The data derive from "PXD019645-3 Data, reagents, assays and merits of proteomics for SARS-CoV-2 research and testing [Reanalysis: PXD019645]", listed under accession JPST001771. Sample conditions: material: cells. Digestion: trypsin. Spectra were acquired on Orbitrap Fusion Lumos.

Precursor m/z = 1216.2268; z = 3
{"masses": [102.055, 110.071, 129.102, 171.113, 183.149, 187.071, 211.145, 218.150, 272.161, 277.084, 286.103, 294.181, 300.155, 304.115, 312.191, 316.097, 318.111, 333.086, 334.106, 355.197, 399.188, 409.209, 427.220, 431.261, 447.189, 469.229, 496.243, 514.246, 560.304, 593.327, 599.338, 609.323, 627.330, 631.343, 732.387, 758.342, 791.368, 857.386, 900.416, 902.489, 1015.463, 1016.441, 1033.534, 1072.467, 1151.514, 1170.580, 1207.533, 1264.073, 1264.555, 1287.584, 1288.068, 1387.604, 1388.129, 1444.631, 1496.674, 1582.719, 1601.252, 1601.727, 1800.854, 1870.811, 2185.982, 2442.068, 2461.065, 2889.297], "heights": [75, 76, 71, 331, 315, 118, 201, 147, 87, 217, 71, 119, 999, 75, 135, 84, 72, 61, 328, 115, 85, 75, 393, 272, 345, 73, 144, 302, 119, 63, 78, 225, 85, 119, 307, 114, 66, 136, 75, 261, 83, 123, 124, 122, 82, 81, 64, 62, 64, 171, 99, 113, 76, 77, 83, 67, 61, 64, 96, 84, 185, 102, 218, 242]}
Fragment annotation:
| m/z | ion |
|---|---|
| 218.150 | y2 +AK |
| 431.261 | y4 +NV |
| 560.304 | y5 +E |
| 631.343 | y6 +A |
| 732.387 | y7 +T |
| 902.489 | y9 +GI |
| 1033.534 | y10 +M |
| 791.368 | y14 2+ |
| 900.416 | y16 2+ +AF |
| 2461.065 | y22 |
| 1287.584 | y23 2+ +L |
| 2889.297 | y26 +DSI |
| 171.113 | b2 +IG |
| 300.155 | b3 +E |
| 447.189 | b4 +M(+15.99) |
| 129.102 | y1-H2O |
| 593.327 | b6-CH4SO |
| 272.161 | a3 |
| 183.149 | internal-PL-CO |
| 187.071 | internal-GE |
| 211.145 | internal-PL |
| 277.084 | internal-EM(+15.99) |
| 286.103 | internal-TDS-H2O |
| 294.181 | internal-PLT-H2O |
| 304.115 | internal-TDS |
| 312.191 | internal-PLT |
| 316.097 | internal-GEM(+15.99)-H2O |
| 333.086 | internal-C(+57.02)DG |
| 334.106 | internal-GEM(+15.99) |
| 427.220 | internal-PLTD |
| 627.330 | internal-PLTDSI |
| 102.055 | immonium E |
| 110.071 | immonium H |
Possible sequences:
  IGEM(+15.99)PLTDSILC(+57.02)DGLTDAFHNC(+57.02)HMGITAENVAK: 0.99
Mods: oxidation on M4, carbamidomethylation on C12 and carbamidomethylation on C22 | Molecular formula: C153H244N42O53S4 | Calculated monoisotopic mass: 3645.6572 Da | Precursor error: +0.4 ppm | Bond coverage: 15 of 32 | Neutral mass: 3645.659 Da